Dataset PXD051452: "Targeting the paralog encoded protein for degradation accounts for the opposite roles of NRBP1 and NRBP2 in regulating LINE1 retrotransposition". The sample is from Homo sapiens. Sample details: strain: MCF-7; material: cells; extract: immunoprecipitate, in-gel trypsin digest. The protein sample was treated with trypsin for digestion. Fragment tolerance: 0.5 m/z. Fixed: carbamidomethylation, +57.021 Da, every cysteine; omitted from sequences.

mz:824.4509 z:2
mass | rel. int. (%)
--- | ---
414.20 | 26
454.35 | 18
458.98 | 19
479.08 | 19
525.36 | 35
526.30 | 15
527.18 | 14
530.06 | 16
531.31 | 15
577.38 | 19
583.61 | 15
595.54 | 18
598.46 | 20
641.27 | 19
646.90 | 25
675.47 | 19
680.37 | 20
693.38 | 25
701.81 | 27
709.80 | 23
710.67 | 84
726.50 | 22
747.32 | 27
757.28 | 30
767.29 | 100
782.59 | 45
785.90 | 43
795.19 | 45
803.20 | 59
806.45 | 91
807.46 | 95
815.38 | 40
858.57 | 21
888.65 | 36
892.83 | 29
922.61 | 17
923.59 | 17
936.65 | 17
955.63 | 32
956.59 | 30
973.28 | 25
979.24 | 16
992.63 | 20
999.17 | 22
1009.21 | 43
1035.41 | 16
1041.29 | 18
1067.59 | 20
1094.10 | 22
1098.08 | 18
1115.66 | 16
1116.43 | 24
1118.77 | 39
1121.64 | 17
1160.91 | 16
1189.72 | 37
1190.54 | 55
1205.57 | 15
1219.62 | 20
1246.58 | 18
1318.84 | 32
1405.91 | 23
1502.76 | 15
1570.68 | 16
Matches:
1. DLTEAYKTQALGPLK (0.99)
Elemental formula: C74H122N18O24
Precursor mass error: -0.4 ppm
Explained intensity: 29%
From protein: Nuclear receptor corepressor 2 (NCOR2, Q9Y618)
Protein positions: 1392-1406
Taxon: Homo sapiens
Measured neutral mass: 1646.887 Da
Order not shown by the fragments: K7-T8, G12-K15
Peak annotations: 414.20 -> y4+, 530.06 -> b5+, 595.54 -> y11++, 598.46 -> y6+, 675.47 -> b6-H2O+, 693.38 -> b6+, 710.67 -> y13++, 726.50 -> y7+, 767.29 -> y14++, 815.38 -> precursor-H2O++, 922.61 -> b8+, 955.63 -> y9+, 1118.77 -> y10+, 1121.64 -> b10+, 1189.72 -> y11+, 1318.84 -> y12+